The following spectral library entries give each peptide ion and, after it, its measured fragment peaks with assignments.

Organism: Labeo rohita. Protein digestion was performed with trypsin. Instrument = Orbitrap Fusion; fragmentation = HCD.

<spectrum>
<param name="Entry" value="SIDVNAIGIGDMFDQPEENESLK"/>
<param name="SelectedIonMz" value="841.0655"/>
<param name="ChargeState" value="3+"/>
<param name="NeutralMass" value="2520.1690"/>
<peak_mz>101.070 102.054 104.052 114.122 120.080 129.101 130.086 136.075 142.229 143.117 147.112 152.600 159.490 169.131 173.127 173.480 175.117 185.221 186.086 187.107 194.535 201.122 208.832 214.117 215.137 227.100 228.131 244.091 263.101 286.140 299.170 304.094 316.148 329.142 343.233 347.227 356.661 359.128 370.865 391.162 394.143 400.179 429.518 464.214 470.189 473.227 476.264 511.247 528.252 555.285 582.284 583.276 590.311 600.294 621.273 643.373 719.353 753.374 848.398 928.423 945.444 991.544 1056.479 1062.565 1073.499 1109.467 1133.607 1188.528 1225.572 1335.587</peak_mz>
<h>0.03 0.03 0.08 0.02 0.28 0.07 0.04 0.06 0.03 0.04 0.08 0.03 0.04 0.03 0.22 0.31 0.06 0.03 0.07 0.05 0.03 0.13 0.03 0.05 0.04 0.04 0.03 0.08 0.04 0.04 0.07 0.05 0.24 0.06 0.05 0.09 0.04 0.04 0.04 0.04 0.05 0.09 0.04 0.04 0.05 0.32 0.08 0.04 0.11 0.06 0.16 0.07 0.11 0.17 0.04 0.04 0.07 0.04 0.10 0.05 1.00 0.05 0.17 0.07 0.11 0.04 0.08 0.20 0.07 0.13</h>
<ann>"immonium Q" "immonium E" "immonium M" "" "immonium F" "y1-H2O" "y1-NH3" "" "" "" "y1" "" "" "" "a2" "" "" "" "internal NA" "" "" "b2" "" "internal VN" "" "internal PE" "internal GIG" "internal DQ" "internal FD" "internal IGD" "internal NAI" "internal GDM" "b3" "internal DVN" "" "y3" "" "" "" "" "internal DMF" "internal DVNA" "" "" "" "y8^2" "y4" "b5-H2O" "y9-H2O^2" "" "b6-H2O" "" "y5" "b6" "" "" "y6" "b8-NH3" "y7" "y8-NH3" "y8" "" "y9-NH3" "" "y9" "" "" "y10" "" "y11"</ann>
</spectrum>
Certainty: 0.99

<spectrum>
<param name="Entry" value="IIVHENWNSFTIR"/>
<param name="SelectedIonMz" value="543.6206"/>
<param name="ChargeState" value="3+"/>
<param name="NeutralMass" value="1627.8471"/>
<peak_mz>101.070 104.052 110.070 120.080 129.101 130.064 130.085 131.117 136.064 136.074 147.112 157.132 159.090 166.060 173.127 173.470 175.117 185.127 185.163 199.179 201.122 207.111 213.158 220.108 227.174 237.133 242.148 244.128 249.158 251.100 263.100 267.107 276.165 277.153 278.152 288.201 294.179 303.172 329.181 329.698 348.189 353.697 366.174 381.149 381.678 389.248 394.138 413.162 423.232 427.247 432.738 442.252 447.238 463.298 494.247 502.754 522.233 536.313 538.253 555.346 595.279 617.775 623.346 626.382 634.789 635.302 637.315 639.309 643.298 643.795 646.372 652.301 660.818 693.330 706.381 708.375 708.829 720.370 734.384 737.388 739.465 759.455 762.351 763.331 780.357 782.351 810.502 841.360 843.406 844.413 847.467 870.480 887.505 892.453 893.444 906.436 1020.479 1149.521 1166.536 1287.548</peak_mz>
<h>0.11 0.06 0.17 0.32 0.22 0.21 0.06 0.09 0.06 0.67 0.12 0.11 0.33 0.07 0.29 0.78 0.27 0.08 0.24 0.43 0.13 0.06 0.05 0.07 0.14 0.23 0.12 0.06 0.91 0.05 0.08 0.06 0.11 0.53 0.06 0.10 0.09 0.07 0.05 0.09 0.29 0.07 0.07 0.07 0.15 0.29 0.07 0.06 0.22 0.05 0.07 0.06 0.06 0.07 0.06 0.06 0.20 0.31 0.13 0.68 0.15 0.06 0.45 0.49 0.09 0.16 0.08 0.05 0.05 0.20 0.07 1.00 0.07 0.10 0.17 0.06 0.06 0.08 0.28 0.23 0.22 0.12 0.08 0.37 0.48 0.05 0.74 0.14 0.17 0.17 0.08 0.06 0.11 0.08 0.13 0.06 0.08 0.11 0.07 0.06</h>
<ann>"" "" "immonium H" "immonium F" "" "" "" "" "" "" "" "" "immonium W" "" "" "" "y1" "" "" "a2" "" "" "" "" "b2" "" "" "" "" "" "" "" "" "" "" "y2" "" "y5-H2O^2" "" "" "" "b6^2" "internal VHE" "internal HEN" "" "y3" "" "" "" "" "" "" "" "b4" "" "" "" "y4" "" "" "" "" "y5" "" "" "" "" "" "y10-H2O^2" "y10-NH3^2" "" "y10^2" "" "y11-NH3^2" "b6" "" "" "" "" "y6" "" "" "" "" "" "" "" "" "" "" "" "" "" "b7" "" "y7-NH3" "y8-NH3" "y9-NH3" "" ""</ann>
</spectrum>
Certainty: 0.90

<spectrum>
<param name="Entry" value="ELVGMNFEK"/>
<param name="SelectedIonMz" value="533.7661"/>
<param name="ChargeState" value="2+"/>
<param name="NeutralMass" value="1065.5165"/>
<peak_mz>102.054 110.070 113.069 120.080 129.065 129.101 130.085 136.075 141.064 143.117 144.064 147.112 157.095 159.090 171.076 171.111 172.070 173.459 173.477 175.117 185.128 185.163 189.068 189.085 197.127 199.070 199.179 204.132 213.159 215.137 217.080 225.040 225.122 233.163 239.093 240.132 242.076 243.132 244.164 255.107 256.091 258.143 261.158 262.116 271.173 273.114 274.100 276.153 284.196 296.195 303.109 322.185 324.188 341.179 345.173 381.210 402.180 412.699 422.185 423.221 431.759 450.174 497.279 513.293 520.239 537.263 541.342 550.292 563.814 594.277 614.340 619.300 633.804 668.301 669.317 671.364 678.398 679.340 680.338 691.314 692.381 695.326 708.297 725.322 759.369 760.383 781.409 784.449 791.481 792.431 793.434 804.419 808.406 824.389 851.426 852.426 857.383 862.521 897.539 1025.586</peak_mz>
<h>0.05 0.09 0.04 0.21 0.06 0.15 0.08 0.11 0.04 0.07 0.11 0.11 0.07 0.04 0.06 0.09 0.04 0.04 0.30 0.10 0.03 0.13 0.04 0.20 0.27 0.12 0.06 0.04 0.03 0.73 0.09 0.03 0.13 0.12 0.05 0.05 0.04 0.29 0.09 0.03 0.18 0.09 0.07 0.04 0.04 0.04 0.04 0.09 0.08 0.07 0.08 0.04 0.08 0.04 0.04 0.09 0.03 0.04 0.03 0.14 0.03 0.03 0.04 0.08 0.05 0.14 0.30 0.05 0.04 0.05 0.10 0.04 0.04 0.15 0.06 0.10 0.16 0.08 0.09 0.04 0.05 0.05 0.04 1.00 0.07 0.04 0.03 0.07 0.06 0.03 0.04 0.11 0.05 0.50 0.03 0.04 0.04 0.10 0.03 0.05</h>
<ann>"a1" "" "" "immonium F" "" "y1-H2O" "y1-NH3" "" "" "" "" "y1" "internal VG" "" "" "" "" "" "" "" "" "internal LV-CO" "internal GM" "" "" "" "" "" "internal LV" "a2" "" "" "b2-H2O" "" "" "" "" "b2" "" "" "" "y2-H2O" "" "internal NF" "" "" "" "y2" "" "" "internal GMN" "" "b3-H2O" "" "" "b4-H2O" "internal VGMN" "y7^2" "" "y3" "" "internal GMNF" "" "" "y4-NH3" "y4" "" "" "" "" "" "" "" "y5" "" "" "" "" "" "" "" "" "y6-NH3" "y6" "" "" "" "" "" "" "" "" "" "y7" "" "" "" "" "" ""</ann>
</spectrum>
Certainty: 0.99